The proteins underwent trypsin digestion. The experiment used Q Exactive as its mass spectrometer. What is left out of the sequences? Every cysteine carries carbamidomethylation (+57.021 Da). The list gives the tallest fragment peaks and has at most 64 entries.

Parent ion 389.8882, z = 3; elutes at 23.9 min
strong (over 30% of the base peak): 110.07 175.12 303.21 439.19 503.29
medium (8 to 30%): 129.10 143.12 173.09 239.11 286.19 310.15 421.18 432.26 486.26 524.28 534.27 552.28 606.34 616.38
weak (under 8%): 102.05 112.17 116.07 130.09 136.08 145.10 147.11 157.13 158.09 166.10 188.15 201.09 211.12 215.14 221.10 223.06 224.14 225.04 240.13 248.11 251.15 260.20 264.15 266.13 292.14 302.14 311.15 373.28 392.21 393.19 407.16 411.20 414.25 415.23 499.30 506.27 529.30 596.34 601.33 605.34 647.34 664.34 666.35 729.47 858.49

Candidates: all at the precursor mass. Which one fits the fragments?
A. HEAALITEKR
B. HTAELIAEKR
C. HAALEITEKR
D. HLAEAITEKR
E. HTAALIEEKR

Selected: B, HTAELIAEKR.

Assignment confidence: confident
Assigned peaks: 175.12 = y1+ +R, 303.21 = y2+ +K, 432.26 = y3+ +E, 503.29 = y4+ +A, 616.38 = y5+ +I, 729.47 = y6+ +L, 239.11 = b2+ +HT, 310.15 = b3+ +A, 439.19 = b4+ +E, 552.28 = b5+ +L, 158.09 = y1-NH3+, 286.19 = y2-NH3+, 414.25 = y3-H2O+, 415.23 = y3-NH3+, 486.26 = y4-NH3+, 221.10 = b2-H2O+, 292.14 = b3-H2O+, 421.18 = b4-H2O+, 534.27 = b5-H2O+, 647.34 = b6-H2O+, 211.12 = a2+, 411.20 = a4+, 524.28 = a5+, 145.10 = internal TA-CO, 173.09 = internal TA, 201.09 = internal AE, 302.14 = internal TAE, 102.05 = imm. E, 110.07 = imm. H